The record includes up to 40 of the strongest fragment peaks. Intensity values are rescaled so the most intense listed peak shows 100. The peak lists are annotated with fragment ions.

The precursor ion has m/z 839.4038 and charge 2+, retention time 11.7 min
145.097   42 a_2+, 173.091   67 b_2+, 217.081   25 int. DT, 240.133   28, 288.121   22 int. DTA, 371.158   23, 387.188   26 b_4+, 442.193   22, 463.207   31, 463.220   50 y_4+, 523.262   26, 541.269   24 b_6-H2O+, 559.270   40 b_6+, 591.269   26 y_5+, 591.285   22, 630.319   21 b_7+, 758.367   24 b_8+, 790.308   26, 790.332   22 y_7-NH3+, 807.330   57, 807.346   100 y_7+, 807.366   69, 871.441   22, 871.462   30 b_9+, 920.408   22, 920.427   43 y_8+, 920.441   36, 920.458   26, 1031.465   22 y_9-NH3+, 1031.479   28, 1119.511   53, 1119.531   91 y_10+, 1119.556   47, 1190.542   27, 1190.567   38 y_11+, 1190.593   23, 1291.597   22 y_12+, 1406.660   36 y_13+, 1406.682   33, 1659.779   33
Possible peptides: {"TAVDTAAQISEQKSND": "99%"}
Elemental formula: C67H112N20O30; Calculated mass: 1676.7853 Da; Matched intensity: 54%; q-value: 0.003; Protein: HLA class I histocompatibility antigen, alpha chain E (HLA-E, P13747); Protein positions: 155-170; Observed mass: 1676.793 Da; Order taken from the database: T1-A2, S10-E11, K13-D16

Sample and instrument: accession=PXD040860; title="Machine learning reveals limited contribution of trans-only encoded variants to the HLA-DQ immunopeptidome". The sample material stems from Homo sapiens. Sample conditions: run type: fraction series; strain: IHW09075; material: HLA-homozygous B lymphoblastoid cells; medium: RPMI with 15% fetal bovine serum and sodium pyruvate; extract: HLA-DQ-bound peptides (SPVL3 antibody affinity eluate); fraction: RP-HPLC fraction 16. Measurement was carried out with no protease digestion. For these measurements the instrument was TripleTOF 5600.